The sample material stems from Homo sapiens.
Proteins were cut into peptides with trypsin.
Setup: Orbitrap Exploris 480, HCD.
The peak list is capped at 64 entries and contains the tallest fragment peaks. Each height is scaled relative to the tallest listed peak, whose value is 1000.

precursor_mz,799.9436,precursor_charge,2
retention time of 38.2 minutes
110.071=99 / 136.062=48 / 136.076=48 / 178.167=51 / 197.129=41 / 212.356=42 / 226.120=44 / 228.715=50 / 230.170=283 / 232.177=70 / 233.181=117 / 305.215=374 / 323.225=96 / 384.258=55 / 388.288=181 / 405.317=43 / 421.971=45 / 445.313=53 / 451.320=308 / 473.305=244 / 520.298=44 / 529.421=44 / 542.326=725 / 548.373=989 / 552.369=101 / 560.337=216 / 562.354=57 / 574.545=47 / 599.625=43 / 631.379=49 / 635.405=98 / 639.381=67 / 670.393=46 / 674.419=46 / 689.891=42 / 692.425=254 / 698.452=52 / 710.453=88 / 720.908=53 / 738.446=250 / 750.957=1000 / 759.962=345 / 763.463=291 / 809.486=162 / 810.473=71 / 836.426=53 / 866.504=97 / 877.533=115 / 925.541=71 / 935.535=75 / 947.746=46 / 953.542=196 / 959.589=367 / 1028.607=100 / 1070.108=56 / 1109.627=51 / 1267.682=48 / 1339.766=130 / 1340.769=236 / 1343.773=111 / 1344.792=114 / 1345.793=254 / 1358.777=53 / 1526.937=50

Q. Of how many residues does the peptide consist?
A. Peptide length = 10 residues.

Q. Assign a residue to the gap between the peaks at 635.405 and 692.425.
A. Gap of 57.020 observed, consistent with residue mass 57.021 for glycine (G).

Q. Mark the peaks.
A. 451.320 (y1), 548.373 (y2), 635.405 (y3), 692.425 (y4), 763.463 (y5), 959.589 (y7), 473.305 (b2), 836.426 (b5), 674.419 (y4-H2O), 1028.607 (y8-H3PO4), 542.326 (b3-H3PO4), 639.381 (b4-H3PO4), 738.446 (b5-H3PO4), 809.486 (b6-H3PO4), 866.504 (b7-H3PO4), 953.542 (b8-H3PO4), 445.313 (a2), 750.957 (precursor-H3PO4²⁺), 197.129 (int PV), 305.215 (tag ion)

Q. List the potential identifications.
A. (+304.21)-PAS(+79.97)PVAGSPK(+304.21) (0.99)

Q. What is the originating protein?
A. Bifunctional coenzyme A synthase (COASY, Q13057), residues 176 to 185.

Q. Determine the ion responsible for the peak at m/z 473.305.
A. The annotation at m/z 473.305 is b2, which stands for the first 2 residues (PA), charge 1+.